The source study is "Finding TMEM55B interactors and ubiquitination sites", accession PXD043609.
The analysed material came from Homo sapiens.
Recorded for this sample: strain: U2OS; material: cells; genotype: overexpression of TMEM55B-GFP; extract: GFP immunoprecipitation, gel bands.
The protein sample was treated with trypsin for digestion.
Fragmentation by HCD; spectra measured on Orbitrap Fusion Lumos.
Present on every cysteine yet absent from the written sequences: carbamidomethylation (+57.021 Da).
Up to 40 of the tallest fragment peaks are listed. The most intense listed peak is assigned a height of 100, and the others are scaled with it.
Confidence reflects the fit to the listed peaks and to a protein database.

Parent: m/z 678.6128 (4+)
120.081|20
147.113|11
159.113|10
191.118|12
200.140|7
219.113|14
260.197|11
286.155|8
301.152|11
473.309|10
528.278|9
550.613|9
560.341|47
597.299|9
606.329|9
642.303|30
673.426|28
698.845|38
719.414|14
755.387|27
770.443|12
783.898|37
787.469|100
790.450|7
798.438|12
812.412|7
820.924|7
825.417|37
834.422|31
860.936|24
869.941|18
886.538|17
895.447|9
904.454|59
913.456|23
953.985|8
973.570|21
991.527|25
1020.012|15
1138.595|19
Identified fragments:
- y1+ +K, 147.113
- y2+ +L, 260.197
- y4+ +NV, 473.309
- y5+ +S, 560.341
- y6+ +L, 673.426
- y7+ +N, 787.469
- y8+ +V, 886.538
- y9+ +S, 973.570
- b2+ +VW, 286.155
- b10++, 642.303
- b11++ +L, 698.845
- b12++ +L, 755.387
- b13++ +G, 783.898
- b14++ +T, 834.422
- b15++ +A, 869.941
- b16++ +S, 913.456
- b18++ +VN, 1020.012
- y7-NH3+, 770.443
- b14-H2O++, 825.417
- b15-H2O++, 860.936
- b16-H2O++, 904.454
- b17-H2O++, 953.985
- int(SVN), 301.152
Possible sequences:
1. VWSCHTLRNELLGTASVNLSNVLK | confident, 99%
Chemical formula: C118H195N35O36S | Precursor mass error: -0.1 ppm | Cleavages seen: 14 of 23 | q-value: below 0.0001 | Protein match: NEDD4-like E3 ubiquitin-protein ligase WWP2 (WWP2, O00308) | Position in protein: 85-108 | Residues the ladder does not order: V1-W2, S3-E10, N21-V22